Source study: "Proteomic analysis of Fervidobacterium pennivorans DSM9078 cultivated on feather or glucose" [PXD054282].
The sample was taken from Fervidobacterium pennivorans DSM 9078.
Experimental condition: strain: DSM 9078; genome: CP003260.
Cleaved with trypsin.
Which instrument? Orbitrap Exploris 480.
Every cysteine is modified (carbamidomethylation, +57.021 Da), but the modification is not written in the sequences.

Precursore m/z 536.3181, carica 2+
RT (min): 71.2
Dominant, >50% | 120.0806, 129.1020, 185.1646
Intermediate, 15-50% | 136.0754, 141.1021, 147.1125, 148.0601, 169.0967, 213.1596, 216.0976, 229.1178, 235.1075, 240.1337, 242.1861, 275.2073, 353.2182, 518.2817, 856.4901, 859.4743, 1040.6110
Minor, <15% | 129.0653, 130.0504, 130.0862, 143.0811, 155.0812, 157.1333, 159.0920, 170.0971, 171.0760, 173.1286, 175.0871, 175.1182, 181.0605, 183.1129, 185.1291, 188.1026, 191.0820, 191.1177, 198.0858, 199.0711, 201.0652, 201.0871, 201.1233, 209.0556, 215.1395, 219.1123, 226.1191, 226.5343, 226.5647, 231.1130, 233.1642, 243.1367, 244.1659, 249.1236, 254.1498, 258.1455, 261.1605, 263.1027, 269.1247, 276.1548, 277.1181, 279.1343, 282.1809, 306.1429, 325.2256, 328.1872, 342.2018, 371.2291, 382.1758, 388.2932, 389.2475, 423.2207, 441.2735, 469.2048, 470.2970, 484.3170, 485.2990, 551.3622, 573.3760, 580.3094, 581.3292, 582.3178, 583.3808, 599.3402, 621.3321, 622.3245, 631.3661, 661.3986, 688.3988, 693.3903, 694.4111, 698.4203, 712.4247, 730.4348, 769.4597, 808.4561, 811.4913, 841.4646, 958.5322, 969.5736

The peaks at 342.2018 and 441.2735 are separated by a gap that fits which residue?
The gap comes to 99.0717. The residue that fits is valine (V), residue mass 99.0684.

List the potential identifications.
IVEVLKELE
Match probability: 99%
Alternative assignments: nothing close

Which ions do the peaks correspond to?
148.0601 y(1)
518.2817 y(4)
631.3661 y(5)
730.4348 y(6)
859.4743 y(7)
213.1596 b(2)
342.2018 b(3)
441.2735 b(4)
811.4913 b(7)
130.0504 y(1)-H2O
243.1367 y(2)-H2O
712.4247 y(6)-H2O
841.4646 y(7)-H2O
185.1646 a(2)
328.1872 internal-VEV
353.2182 internal-LKE-H2O
371.2291 internal-LKE
470.2970 internal-EVLK

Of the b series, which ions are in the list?
b2, b3, b4 and b7.